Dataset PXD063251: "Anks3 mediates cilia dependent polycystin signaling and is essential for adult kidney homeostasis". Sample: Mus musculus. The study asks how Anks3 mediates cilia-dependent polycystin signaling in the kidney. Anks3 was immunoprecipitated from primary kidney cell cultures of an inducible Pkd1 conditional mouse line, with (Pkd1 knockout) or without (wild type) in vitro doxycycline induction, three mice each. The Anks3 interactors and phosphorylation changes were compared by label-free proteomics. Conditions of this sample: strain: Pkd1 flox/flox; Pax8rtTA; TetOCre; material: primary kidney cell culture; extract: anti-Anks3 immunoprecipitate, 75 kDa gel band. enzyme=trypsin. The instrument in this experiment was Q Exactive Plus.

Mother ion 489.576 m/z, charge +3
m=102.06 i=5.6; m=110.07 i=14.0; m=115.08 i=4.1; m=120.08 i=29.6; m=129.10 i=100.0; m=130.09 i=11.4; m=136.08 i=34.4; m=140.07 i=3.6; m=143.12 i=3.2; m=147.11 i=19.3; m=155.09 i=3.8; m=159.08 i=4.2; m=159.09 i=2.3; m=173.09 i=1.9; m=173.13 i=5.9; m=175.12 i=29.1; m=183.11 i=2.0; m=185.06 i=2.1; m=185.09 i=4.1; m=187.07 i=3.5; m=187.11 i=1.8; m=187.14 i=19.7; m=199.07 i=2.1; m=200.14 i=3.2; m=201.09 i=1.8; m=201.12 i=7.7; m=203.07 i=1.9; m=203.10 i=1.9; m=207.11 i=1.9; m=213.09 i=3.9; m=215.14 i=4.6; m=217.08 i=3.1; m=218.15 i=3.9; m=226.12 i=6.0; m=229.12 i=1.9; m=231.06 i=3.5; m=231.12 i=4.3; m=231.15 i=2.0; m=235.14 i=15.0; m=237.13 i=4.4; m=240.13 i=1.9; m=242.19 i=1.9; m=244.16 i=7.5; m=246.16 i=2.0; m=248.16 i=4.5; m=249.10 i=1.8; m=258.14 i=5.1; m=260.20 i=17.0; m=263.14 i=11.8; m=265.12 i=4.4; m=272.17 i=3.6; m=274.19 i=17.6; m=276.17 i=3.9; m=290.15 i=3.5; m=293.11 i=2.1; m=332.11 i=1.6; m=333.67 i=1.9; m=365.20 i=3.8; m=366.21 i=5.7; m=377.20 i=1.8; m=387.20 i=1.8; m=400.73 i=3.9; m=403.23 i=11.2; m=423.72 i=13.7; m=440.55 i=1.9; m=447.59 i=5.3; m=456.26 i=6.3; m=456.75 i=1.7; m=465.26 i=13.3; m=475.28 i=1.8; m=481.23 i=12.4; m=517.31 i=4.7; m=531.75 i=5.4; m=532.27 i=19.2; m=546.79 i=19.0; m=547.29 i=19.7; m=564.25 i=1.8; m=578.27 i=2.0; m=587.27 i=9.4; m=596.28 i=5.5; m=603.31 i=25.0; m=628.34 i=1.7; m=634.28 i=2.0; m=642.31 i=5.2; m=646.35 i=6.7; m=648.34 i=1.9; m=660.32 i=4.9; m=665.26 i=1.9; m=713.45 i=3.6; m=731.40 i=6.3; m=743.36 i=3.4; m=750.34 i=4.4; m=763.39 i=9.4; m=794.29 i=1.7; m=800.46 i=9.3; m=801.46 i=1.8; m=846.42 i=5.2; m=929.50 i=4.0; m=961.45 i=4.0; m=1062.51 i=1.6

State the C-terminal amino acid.
Arginine, symbol R.

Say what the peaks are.
immonium F 120.08 | y1 175.12 | y5 603.31 | y4 532.27 | y7^2 423.72 | y8^2 481.23 | y3 403.23 | y10-18^2 587.27 | y6 731.40 | y6^2 366.21 | immonium E 102.06 | y10^2 596.28 | y9^2 531.75 | y7 846.42 | y11^2 660.32 | y8 961.45 | b2 276.17 | y2 290.15 | y11^3 440.55 | b3-18 387.20 | int(TN[Deamidated]D) 332.11 | y9 1062.51

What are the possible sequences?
{"FKETN[Deamidated]DKAELDR": 0.99}